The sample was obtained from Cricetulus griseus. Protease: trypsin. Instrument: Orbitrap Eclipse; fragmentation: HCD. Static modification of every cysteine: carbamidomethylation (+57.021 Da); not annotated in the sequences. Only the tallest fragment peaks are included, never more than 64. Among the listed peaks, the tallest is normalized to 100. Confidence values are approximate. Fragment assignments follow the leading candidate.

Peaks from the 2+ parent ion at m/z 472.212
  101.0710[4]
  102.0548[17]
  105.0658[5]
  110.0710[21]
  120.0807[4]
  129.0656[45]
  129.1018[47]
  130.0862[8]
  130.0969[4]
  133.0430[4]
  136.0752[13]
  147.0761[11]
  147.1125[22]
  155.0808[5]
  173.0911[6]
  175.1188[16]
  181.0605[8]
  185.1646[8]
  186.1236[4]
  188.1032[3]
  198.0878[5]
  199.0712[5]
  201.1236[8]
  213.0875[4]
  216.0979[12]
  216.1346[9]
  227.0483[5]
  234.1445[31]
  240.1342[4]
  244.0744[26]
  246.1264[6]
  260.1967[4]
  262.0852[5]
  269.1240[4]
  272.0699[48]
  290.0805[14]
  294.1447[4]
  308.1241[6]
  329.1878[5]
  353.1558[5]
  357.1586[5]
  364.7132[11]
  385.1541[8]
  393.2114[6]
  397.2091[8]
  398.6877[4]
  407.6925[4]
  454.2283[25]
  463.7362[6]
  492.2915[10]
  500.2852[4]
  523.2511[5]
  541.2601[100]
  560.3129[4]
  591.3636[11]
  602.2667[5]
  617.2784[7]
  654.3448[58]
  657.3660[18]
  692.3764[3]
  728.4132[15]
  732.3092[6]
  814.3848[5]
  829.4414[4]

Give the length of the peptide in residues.
Length: 8 residues.

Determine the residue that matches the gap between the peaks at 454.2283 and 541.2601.
The observed gap, 87.0318, agrees with the residue mass of serine (S), 87.0320.

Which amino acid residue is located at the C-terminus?
K, that is, lysine.

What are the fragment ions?
147.1125 → y1
234.1445 → y2
397.2091 → y3
454.2283 → y4
541.2601 → y5
654.3448 → y6
407.6925 → y7++
290.0805 → b2
129.1018 → y1-H2O
130.0862 → y1-NH3
216.1346 → y2-H2O
523.2511 → y5-H2O
398.6877 → y7-H2O++
272.0699 → b2-H2O
385.1541 → b3-H2O
102.0548 → a1
262.0852 → a2
201.1236 → int(IS)
308.1241 → int(SGY)
133.0430 → imm C(cam)
136.0752 → imm Y

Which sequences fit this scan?
ECISGYSK
Assignment confidence: secure

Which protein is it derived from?
Protein disulfide isomerase CRELD2 (CRELD2, Q60438), residues 275 to 282 (not unique: other genes encoding it, 3).

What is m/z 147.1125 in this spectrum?
m/z 147.1125 is y1: the last residue (K), charge 1+.

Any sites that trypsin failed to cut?
Missed cleavages: none.